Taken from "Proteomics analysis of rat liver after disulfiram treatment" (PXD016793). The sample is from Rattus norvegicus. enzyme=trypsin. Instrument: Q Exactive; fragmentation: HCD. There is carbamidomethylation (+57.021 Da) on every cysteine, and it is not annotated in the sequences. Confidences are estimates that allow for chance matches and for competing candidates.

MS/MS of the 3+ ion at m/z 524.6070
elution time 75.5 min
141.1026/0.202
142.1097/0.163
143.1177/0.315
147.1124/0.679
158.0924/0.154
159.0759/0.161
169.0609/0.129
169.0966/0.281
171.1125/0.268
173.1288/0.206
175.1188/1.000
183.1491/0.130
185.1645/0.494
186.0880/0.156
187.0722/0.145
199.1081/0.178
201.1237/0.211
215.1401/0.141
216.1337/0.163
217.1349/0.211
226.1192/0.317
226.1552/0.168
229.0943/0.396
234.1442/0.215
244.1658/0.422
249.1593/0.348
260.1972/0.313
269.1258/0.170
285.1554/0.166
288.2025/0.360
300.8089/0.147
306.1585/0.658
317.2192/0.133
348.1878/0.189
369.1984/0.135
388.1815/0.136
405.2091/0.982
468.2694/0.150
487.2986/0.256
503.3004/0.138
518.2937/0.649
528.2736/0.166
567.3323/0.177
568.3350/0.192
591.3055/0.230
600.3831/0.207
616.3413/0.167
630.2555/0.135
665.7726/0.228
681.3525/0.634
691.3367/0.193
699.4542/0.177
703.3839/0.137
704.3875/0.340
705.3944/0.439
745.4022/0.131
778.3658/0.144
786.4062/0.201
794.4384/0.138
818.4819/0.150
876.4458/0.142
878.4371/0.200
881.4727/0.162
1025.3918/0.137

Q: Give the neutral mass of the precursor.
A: 1570.799 Da, where the mass equals 3 times (m/z − 1.00728).

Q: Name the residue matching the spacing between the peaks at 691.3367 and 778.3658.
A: A gap of 87.0291 fits serine (S), residue mass 87.0320.

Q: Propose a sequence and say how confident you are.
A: DKVGQYSLYIGNSK, probability 99%

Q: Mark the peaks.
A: 147.1124 = y1, 216.1337 = a2, 226.1192 = b2-H2O, 234.1442 = y2, 285.1554 = int(VGQ), 348.1878 = y3, 388.1815 = y4-NH3, 405.2091 = y4, 518.2937 = y5, 528.2736 = b5, 681.3525 = y6, 691.3367 = b6, 778.3658 = b7, 786.4062 = parent++, 794.4384 = y7, 881.4727 = y8